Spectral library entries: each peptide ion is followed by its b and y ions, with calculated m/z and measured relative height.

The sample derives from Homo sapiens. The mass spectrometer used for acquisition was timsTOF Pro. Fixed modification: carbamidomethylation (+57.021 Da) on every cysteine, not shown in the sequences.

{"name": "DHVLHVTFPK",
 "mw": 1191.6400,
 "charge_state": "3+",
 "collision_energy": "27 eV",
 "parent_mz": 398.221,
 "masses": [244.166, 253.093, 352.162, 364.708, 465.246, 475.248, 591.350, 602.305],
 "heights": [439, 688, 560, 702, 351, 999, 81, 230],
 "label": ["y2", "b2", "b3", "y6(2+)", "b4", "b8(2+)", "y5", "b5"]}

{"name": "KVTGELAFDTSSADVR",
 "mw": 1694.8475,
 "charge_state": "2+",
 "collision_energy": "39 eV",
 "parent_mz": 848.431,
 "masses": [274.187, 329.218, 515.282, 628.366, 634.315, 699.404, 735.363, 846.472, 850.390, 961.499, 997.458, 1068.496, 1149.579, 1181.580, 1367.644, 1422.675],
 "heights": [569, 809, 999, 582, 961, 468, 759, 253, 873, 443, 607, 822, 873, 379, 784, 152],
 "label": ["y2", "b3", "b5", "b6", "y6", "b7", "y7", "b8", "y8", "b9", "y9", "y10", "b11", "y11", "y13", "b14"]}

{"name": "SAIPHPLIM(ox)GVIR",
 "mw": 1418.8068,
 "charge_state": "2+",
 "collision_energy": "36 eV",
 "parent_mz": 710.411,
 "masses": [288.203, 369.213, 506.272, 591.328, 603.325, 704.412, 829.493, 914.549, 1051.608, 1148.661],
 "heights": [702, 999, 475, 485, 495, 336, 495, 564, 277, 228],
 "label": ["y2", "b4", "b5", "y5", "b6", "y6", "b8", "y8", "y9", "y10"]}

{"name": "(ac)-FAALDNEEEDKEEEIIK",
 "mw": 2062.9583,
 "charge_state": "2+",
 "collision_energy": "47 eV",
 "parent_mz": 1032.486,
 "masses": [260.197, 261.123, 332.160, 373.281, 445.245, 560.271, 631.366, 803.357, 888.504, 1132.573, 1261.616, 1504.701],
 "heights": [914, 463, 999, 487, 378, 743, 634, 573, 280, 244, 122, 244],
 "label": ["y2", "b2", "b3", "y3", "b4", "b5", "y5", "b7", "y7", "y9", "y10", "y12"]}

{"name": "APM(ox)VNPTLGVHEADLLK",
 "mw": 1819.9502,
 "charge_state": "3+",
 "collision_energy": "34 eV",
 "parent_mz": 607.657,
 "masses": [260.197, 316.133, 373.281, 413.227, 415.201, 462.761, 488.308, 491.272, 529.244, 547.814, 559.345, 567.292, 598.338, 626.297, 631.814, 646.864, 667.332, 688.388, 703.886, 724.846, 727.344, 753.420, 781.388, 825.446, 826.937, 840.428, 924.515, 981.536, 996.518, 1094.620, 1195.668, 1292.721, 1406.764],
 "heights": [157, 307, 466, 468, 115, 191, 207, 170, 266, 126, 346, 54, 104, 115, 148, 999, 141, 487, 170, 218, 170, 152, 102, 759, 207, 48, 65, 307, 52, 137, 81, 104, 24],
 "label": ["y2", "b3", "y3", "y7(2+)", "b4", "y8(2+)", "y4", "y9(2+)", "b5", "y10(2+)", "y5", "b11(2+)", "y11(2+)", "b6", "b12(2+)", "y12(2+)", "b13(2+)", "y6", "y13(2+)", "b14(2+)", "b7", "y14(2+)", "b15(2+)", "y7", "y15(2+)", "b8", "y8", "y9", "b10", "y10", "y11", "y12", "y13"]}

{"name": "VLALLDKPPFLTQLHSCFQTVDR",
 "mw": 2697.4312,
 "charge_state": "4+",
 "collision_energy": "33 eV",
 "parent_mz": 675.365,
 "masses": [213.160, 389.214, 490.262, 618.321, 631.801, 746.354, 765.389, 876.430, 925.420, 973.483, 1012.452, 1094.661, 1095.044, 1149.511, 1151.586, 1262.595],
 "heights": [648, 783, 405, 864, 999, 675, 351, 878, 162, 500, 162, 526, 297, 338, 797, 770],
 "label": ["b2", "y3", "y4", "y5", "y10(2+)", "y12(2+)", "y6", "y14(2+)", "y7", "y16(2+)", "y8", "b10", "y18(2+)", "y9", "y19(2+)", "y10"]}

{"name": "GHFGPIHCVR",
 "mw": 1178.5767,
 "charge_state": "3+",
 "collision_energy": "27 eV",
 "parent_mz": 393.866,
 "masses": [195.088, 274.187, 286.142, 342.156, 342.684, 391.211, 399.178, 419.721, 434.218, 496.230, 571.277, 609.314, 684.361, 781.414, 838.435],
 "heights": [86, 70, 218, 212, 116, 271, 342, 79, 837, 66, 999, 45, 319, 62, 32],
 "label": ["b2", "y2", "y4(2+)", "b3", "y5(2+)", "y6(2+)", "b4", "y7(2+)", "y3", "b5", "y4", "b6", "y5", "y6", "y7"]}

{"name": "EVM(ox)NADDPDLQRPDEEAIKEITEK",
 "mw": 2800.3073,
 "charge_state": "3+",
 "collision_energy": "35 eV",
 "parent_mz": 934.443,
 "masses": [376.154, 377.203, 490.197, 490.287, 561.234, 595.319, 619.330, 676.261, 701.359, 747.425, 779.410, 791.288, 843.439, 860.509, 899.981, 931.546, 935.892, 1003.367, 1006.021, 1063.534, 1121.048, 1156.521, 1156.566, 1189.631, 1213.063, 1213.588, 1287.105, 1401.711],
 "heights": [654, 844, 939, 333, 987, 892, 571, 166, 571, 619, 666, 880, 856, 690, 773, 238, 606, 345, 725, 666, 738, 119, 809, 131, 571, 999, 714, 606],
 "label": ["b3", "y3", "b4", "y4", "b5", "y10(2+)", "y5", "b6", "y12(2+)", "y6", "y13(2+)", "b7", "y14(2+)", "y7", "y15(2+)", "y8", "b16(2+)", "b9", "y17(2+)", "y18(2+)", "y19(2+)", "b20(2+)", "y20(2+)", "y10", "b21(2+)", "y21(2+)", "y22(2+)", "y12"]}

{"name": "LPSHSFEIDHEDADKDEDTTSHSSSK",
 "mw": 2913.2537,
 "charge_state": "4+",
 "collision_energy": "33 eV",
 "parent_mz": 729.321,
 "masses": [211.144, 367.177, 408.209, 417.701, 435.235, 522.267, 539.736, 545.268, 582.278, 597.249, 632.300, 646.799, 669.336, 733.348, 797.344, 798.378, 811.842, 834.395, 876.364, 911.462, 918.905, 949.422, 1026.489, 1078.465, 1292.591],
 "heights": [881, 189, 448, 480, 417, 283, 747, 173, 212, 401, 425, 362, 621, 87, 503, 322, 677, 79, 362, 165, 307, 999, 708, 409, 165],
 "label": ["b2", "y7(2+)", "y4", "y8(2+)", "b4", "b5", "y10(2+)", "y5", "b10(2+)", "y11(2+)", "y6", "b11(2+)", "b6", "y7", "b14(2+)", "b7", "y15(2+)", "y8", "y16(2+)", "b8", "b16(2+)", "y9", "b9", "y10", "b11"]}

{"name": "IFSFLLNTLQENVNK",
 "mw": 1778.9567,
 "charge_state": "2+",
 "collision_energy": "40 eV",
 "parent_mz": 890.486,
 "masses": [261.156, 261.160, 348.192, 360.224, 474.267, 495.260, 603.310, 608.344, 721.428, 731.368, 835.471, 844.452, 936.519, 945.500, 1049.603, 1059.543, 1172.627, 1177.662, 1285.711, 1306.704, 1420.747, 1519.812, 1519.816],
 "heights": [686, 848, 999, 362, 594, 540, 437, 891, 373, 475, 270, 875, 394, 351, 232, 556, 826, 243, 243, 124, 124, 119, 108],
 "label": ["y2", "b2", "b3", "y3", "y4", "b4", "y5", "b5", "b6", "y6", "b7", "y7", "b8", "y8", "b9", "y9", "y10", "b10", "y11", "b11", "b12", "y13", "b13"]}

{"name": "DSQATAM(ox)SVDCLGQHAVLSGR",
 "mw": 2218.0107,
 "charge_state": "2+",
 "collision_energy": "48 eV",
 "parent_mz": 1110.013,
 "masses": [319.172, 402.162, 432.257, 503.210, 531.325, 574.247, 602.362, 721.282, 739.421, 867.480, 924.501, 1022.410, 1037.585, 1197.616, 1295.524, 1498.743],
 "heights": [999, 255, 852, 411, 568, 490, 705, 548, 617, 108, 274, 225, 617, 401, 274, 206],
 "label": ["y3", "b4", "y4", "b5", "y5", "b6", "y6", "b7", "y7", "y8", "y9", "b10", "y10", "y11", "b12", "y14"]}